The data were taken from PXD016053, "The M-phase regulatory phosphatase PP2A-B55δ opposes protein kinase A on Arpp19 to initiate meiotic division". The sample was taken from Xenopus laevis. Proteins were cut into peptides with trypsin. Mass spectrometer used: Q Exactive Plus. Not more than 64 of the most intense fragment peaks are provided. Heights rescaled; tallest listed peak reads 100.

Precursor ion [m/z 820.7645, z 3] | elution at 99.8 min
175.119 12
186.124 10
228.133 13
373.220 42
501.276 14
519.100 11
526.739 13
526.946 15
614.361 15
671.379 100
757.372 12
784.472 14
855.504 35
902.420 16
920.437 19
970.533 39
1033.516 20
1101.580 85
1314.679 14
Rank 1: QLATDIDYLINVMDALGLQPTR
P(correct): 99%
PTMs: none | Molecular formula: C108H178N28O35S | Mass error: -0.5 ppm | Precursor neutral mass: 2459.272 Da | Stretches of unproven order: Q1-D7, N11-V12, P20-T21
Assigned peaks: y1 (175.119), internal IN (228.133), y3 (373.220), y4 (501.276), y5 (614.361), y6 (671.379), b7 (757.372), y7 (784.472), y8 (855.504), b8-H2O (902.420), b8 (920.437), y9 (970.533), b9 (1033.516), y10 (1101.580), y12 (1314.679)